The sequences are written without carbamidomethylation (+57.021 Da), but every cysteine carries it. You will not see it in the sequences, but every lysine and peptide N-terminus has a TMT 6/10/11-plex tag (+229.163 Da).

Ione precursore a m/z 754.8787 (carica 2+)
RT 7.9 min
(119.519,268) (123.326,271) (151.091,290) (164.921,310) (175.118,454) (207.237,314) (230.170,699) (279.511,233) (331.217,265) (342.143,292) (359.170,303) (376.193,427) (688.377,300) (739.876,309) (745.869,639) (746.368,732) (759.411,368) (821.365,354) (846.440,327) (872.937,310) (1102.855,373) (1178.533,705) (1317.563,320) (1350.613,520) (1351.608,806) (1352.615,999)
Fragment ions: 175.118 = y1, 230.170 = intact tag, 331.217 = b1, 359.170 = y3-NH3, 376.193 = y3, 688.377 = b6, 745.869 = p-H2O++, 746.368 = p-NH3++, 759.411 = b7, 821.365 = y8, 846.440 = b8, 1178.533 = y13
Candidate: TGSGGVASASESNR, strong
Modifications: only the fixed ones | Molecular formula: C56[13C]4H102N19[15N]O25 | Calculated mass: 1507.7430 Da | Backbone bonds with an ion: 6 of 13 | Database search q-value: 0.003 | From protein: Splicing factor 3A subunit 2 (SF3A2, Q66VY4) | Species: Gallus gallus | Neutral mass: 1507.743 Da

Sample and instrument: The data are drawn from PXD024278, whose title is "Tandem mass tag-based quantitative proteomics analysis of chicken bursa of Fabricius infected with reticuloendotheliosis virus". This sample is of Gallus gallus origin. The sample: strain: specific-pathogen-free chicken; material: bursa of Fabricius; fraction: 5. Digestion was done with trypsin. Note that the data were acquired on Q Exactive Plus with HCD fragmentation.